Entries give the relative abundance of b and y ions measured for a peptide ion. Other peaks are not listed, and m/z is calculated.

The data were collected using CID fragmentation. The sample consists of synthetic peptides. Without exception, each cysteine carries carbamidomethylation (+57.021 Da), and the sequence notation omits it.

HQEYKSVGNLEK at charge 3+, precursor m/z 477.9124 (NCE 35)
peak 147.113 / 6 "y1"; peak 252.145 / 2 "y4++"
peak 266.125 / 19 "b2"; peak 276.155 / 3 "y2"
peak 330.190 / 3 "y6++"; peak 343.666 / 6 "b5++"
peak 373.706 / 10 "y7++"; peak 387.182 / 11 "b6++"
peak 389.239 / 3 "y3"; peak 395.167 / 40 "b3"
peak 436.717 / 12 "b7++"; peak 437.753 / 5 "y8++"
peak 503.282 / 7 "y4"; peak 519.285 / 70 "y9++"
peak 522.249 / 3 "b9++"; peak 558.231 / 57 "b4"
peak 560.304 / 100 "y5"; peak 578.791 / 8 "b10++"
peak 583.806 / 11 "y10++"; peak 643.312 / 25 "b11++"
peak 647.836 / 44 "y11++"; peak 659.372 / 42 "y6"
peak 686.326 / 56 "b5"; peak 746.404 / 81 "y7"
peak 773.358 / 1 "b6"; peak 874.499 / 2 "y8"
peak 1037.563 / 1 "y9"

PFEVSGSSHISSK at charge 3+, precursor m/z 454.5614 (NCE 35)
peak 147.113 / 4 "y1"; peak 217.634 / 8 "y4++"
peak 234.145 / 5 "y2"; peak 245.128 / 45 "b2"
peak 286.164 / 11 "y5++"; peak 321.177 / 26 "y3"
peak 329.680 / 9 "y6++"; peak 373.196 / 12 "y7++"
peak 374.171 / 27 "b3"; peak 401.706 / 18 "y8++"
peak 434.261 / 25 "y4"; peak 445.222 / 85 "y9++"
peak 464.712 / 20 "b9++"; peak 473.239 / 14 "b4"
peak 494.757 / 61 "y10++"; peak 521.254 / 9 "b10++"
peak 559.278 / 100 "y11++"; peak 560.271 / 58 "b5"
peak 564.770 / 9 "b11++"; peak 571.320 / 15 "y5"
peak 608.286 / 6 "b12++"; peak 617.293 / 15 "b6"
peak 632.812 / 81 "y12++"; peak 658.352 / 11 "y6"
peak 704.325 / 2 "b7"; peak 745.384 / 8 "y7"
peak 802.405 / 15 "y8"; peak 889.437 / 31 "y9"
peak 928.416 / 2 "b9"; peak 988.506 / 9 "y10"

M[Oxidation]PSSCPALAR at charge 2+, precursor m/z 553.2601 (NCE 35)
peak 175.119 / 4 "y1"; peak 245.095 / 35 "b2"
peak 246.156 / 33 "y2"; peak 264.169 / 2 "y5++"
peak 332.127 / 6 "b3"; peak 344.184 / 4 "y6++"
peak 359.240 / 16 "y3"; peak 419.159 / 6 "b4"
peak 430.277 / 6 "y4"; peak 431.216 / 4 "y8++"
peak 479.742 / 16 "y9++"; peak 527.330 / 100 "y5"
peak 579.190 / 8 "b5"; peak 676.243 / 8 "b6"
peak 687.361 / 31 "y6"; peak 747.280 / 2 "b7"
peak 774.393 / 51 "y7"; peak 860.364 / 8 "b8"
peak 861.425 / 67 "y8"; peak 931.401 / 4 "b9"
peak 958.477 / 16 "y9"

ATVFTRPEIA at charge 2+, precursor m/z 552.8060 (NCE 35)
peak 173.092 / 3 "b2"; peak 203.139 / 2 "y2"
peak 272.160 / 3 "b3"; peak 419.229 / 9 "b4"
peak 429.234 / 32 "y4"; peak 451.740 / 5 "b8++"
peak 466.764 / 34 "y8++"; peak 508.282 / 100 "b9++"
peak 517.287 / 8 "y9++"; peak 520.277 / 17 "b5"
peak 585.336 / 18 "y5"; peak 676.378 / 37 "b6"
peak 686.383 / 32 "y6"; peak 833.452 / 50 "y7"
peak 902.473 / 10 "b8"; peak 932.520 / 13 "y8"
peak 1015.557 / 1 "b9"

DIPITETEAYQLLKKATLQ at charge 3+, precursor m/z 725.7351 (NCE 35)
peak 868.975 / 14 "y15++"; peak 925.517 / 3 "y16++"
peak 974.044 / 100 "y17++"

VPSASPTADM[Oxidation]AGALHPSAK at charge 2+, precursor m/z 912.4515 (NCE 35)
peak 305.182 / 4 "y3"; peak 355.198 / 2 "b4"
peak 402.235 / 75 "y4"; peak 426.240 / 2 "y9++"
peak 442.230 / 19 "b5"; peak 539.294 / 24 "y5"
peak 557.271 / 4 "y11++"; peak 640.330 / 5 "b7"
peak 643.314 / 5 "y13++"; peak 652.378 / 13 "y6"
peak 691.840 / 40 "y14++"; peak 711.367 / 4 "b8"
peak 711.838 / 13 "b15++"; peak 723.415 / 8 "y7"
peak 735.356 / 19 "y15++"; peak 760.364 / 2 "b16++"
peak 770.875 / 27 "y16++"; peak 780.436 / 23 "y8"
peak 803.880 / 7 "b17++"; peak 814.391 / 26 "y17++"
peak 826.394 / 28 "b9"; peak 839.399 / 21 "b18++"
peak 851.473 / 14 "y9"; peak 862.917 / 60 "y18++"
peak 973.430 / 5 "b10"; peak 998.509 / 43 "y10"
peak 1044.467 / 6 "b11"; peak 1101.488 / 4 "b12"
peak 1113.536 / 26 "y11"; peak 1172.525 / 6 "b13"
peak 1184.573 / 17 "y12"; peak 1285.620 / 23 "y13"
peak 1382.673 / 100 "y14"; peak 1422.668 / 91 "b15"
peak 1469.705 / 22 "y15"; peak 1540.742 / 5 "y16"
peak 1627.774 / 9 "y17"; peak 1677.790 / 6 "b18"

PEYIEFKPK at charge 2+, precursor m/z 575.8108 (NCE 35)
peak 227.103 / 44 "b2"; peak 244.166 / 21 "y2"
peak 372.261 / 10 "y3"; peak 390.166 / 40 "b3"
peak 462.763 / 8 "y7++"; peak 502.758 / 3 "b8++"
peak 503.250 / 15 "b4"; peak 519.329 / 36 "y4"
peak 527.284 / 7 "y8++"; peak 632.293 / 20 "b5"
peak 648.372 / 48 "y5"; peak 761.456 / 45 "y6"
peak 779.361 / 18 "b6"; peak 907.456 / 22 "b7"
peak 924.519 / 100 "y7"; peak 1004.509 / 1 "b8"
peak 1053.562 / 14 "y8"

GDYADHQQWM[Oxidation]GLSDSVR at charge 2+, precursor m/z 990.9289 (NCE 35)
peak 361.219 / 23 "y3"; peak 476.246 / 6 "y4"
peak 563.278 / 20 "y5"; peak 659.242 / 20 "b6"
peak 676.362 / 9 "y6"; peak 730.341 / 49 "y12++"
peak 733.384 / 31 "y7"; peak 787.301 / 31 "b7"
peak 823.373 / 9 "y14++"; peak 880.419 / 17 "y8"
peak 904.905 / 100 "y15++"; peak 915.359 / 23 "b8"
peak 1066.499 / 23 "y9"; peak 1101.438 / 14 "b9"
peak 1194.557 / 23 "y10"; peak 1248.474 / 14 "b10"
peak 1305.495 / 9 "b11"; peak 1322.616 / 20 "y11"
peak 1418.579 / 11 "b12"; peak 1620.638 / 14 "b14"

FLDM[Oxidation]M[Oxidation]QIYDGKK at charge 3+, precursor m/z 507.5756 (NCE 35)
peak 261.160 / 8 "b2"; peak 305.663 / 2 "y5++"
peak 332.229 / 3 "y3"; peak 376.187 / 2 "b3"
peak 447.256 / 5 "y4"; peak 499.752 / 4 "y8++"
peak 523.222 / 1 "b4"; peak 573.270 / 6 "y9++"
peak 610.320 / 20 "y5"; peak 630.784 / 100 "y10++"
peak 670.258 / 1 "b5"; peak 687.807 / 20 "b11++"
peak 723.404 / 3 "y6"; peak 798.316 / 10 "b6"
peak 911.400 / 3 "b7"

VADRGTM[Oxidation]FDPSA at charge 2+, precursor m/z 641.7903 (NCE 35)
peak 274.140 / 43 "y3"; peak 389.167 / 10 "y4"
peak 442.241 / 3 "b4"; peak 499.262 / 1 "b5"
peak 505.224 / 10 "b9++"; peak 536.235 / 5 "y5"
peak 553.750 / 10 "b10++"; peak 556.737 / 4 "y10++"
peak 592.256 / 1 "y11++"; peak 597.266 / 37 "b11++"
peak 600.310 / 5 "b6"; peak 683.271 / 2 "y6"
peak 747.345 / 11 "b7"; peak 841.340 / 2 "y8"
peak 894.414 / 19 "b8"; peak 1009.441 / 100 "b9"
peak 1112.468 / 2 "y10"

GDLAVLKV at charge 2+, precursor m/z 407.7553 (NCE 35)
peak 118.086 / 7 "y1"; peak 173.056 / 4 "b2"
peak 246.181 / 11 "y2"; peak 286.140 / 13 "b3"
peak 321.731 / 10 "y6++"; peak 349.216 / 100 "b7++"
peak 357.177 / 27 "b4"; peak 359.265 / 26 "y3"
peak 379.245 / 2 "y7++"; peak 456.245 / 30 "b5"
peak 458.334 / 36 "y4"; peak 529.371 / 25 "y5"
peak 569.329 / 36 "b6"; peak 642.455 / 8 "y6"
peak 697.424 / 88 "b7"